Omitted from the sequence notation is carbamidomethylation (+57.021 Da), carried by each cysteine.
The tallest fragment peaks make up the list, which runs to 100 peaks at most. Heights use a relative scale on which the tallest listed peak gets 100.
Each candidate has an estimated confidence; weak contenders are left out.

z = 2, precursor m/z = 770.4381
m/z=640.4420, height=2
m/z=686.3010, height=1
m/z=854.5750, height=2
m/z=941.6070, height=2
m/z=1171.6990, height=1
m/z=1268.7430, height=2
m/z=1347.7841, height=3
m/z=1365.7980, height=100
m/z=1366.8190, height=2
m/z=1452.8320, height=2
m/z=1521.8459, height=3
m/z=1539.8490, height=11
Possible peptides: {"SSPPTESTIPLAVLK": "99%"}
Modified residues: none; Formula: C69H118N16O23; Calculated mass: 1538.8556 Da; Intensity explained: 88%; Cleavages seen: 7 of 14; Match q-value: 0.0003; Stretches of unproven order: T5-E6, T8-I9, P10-K15
Explained peaks:
y6: 640.4420
y8: 854.5750
y9: 941.6070
y11: 1171.6990
y12: 1268.7430
y13: 1365.7980
y14: 1452.8320
b7: 686.3010
y13-H2O: 1347.7841

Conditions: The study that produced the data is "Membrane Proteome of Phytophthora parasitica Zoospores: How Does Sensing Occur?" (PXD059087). Taxonomy: Phytophthora nicotianae. The protein sample was treated with trypsin for digestion. Which instrument? timsTOF Pro.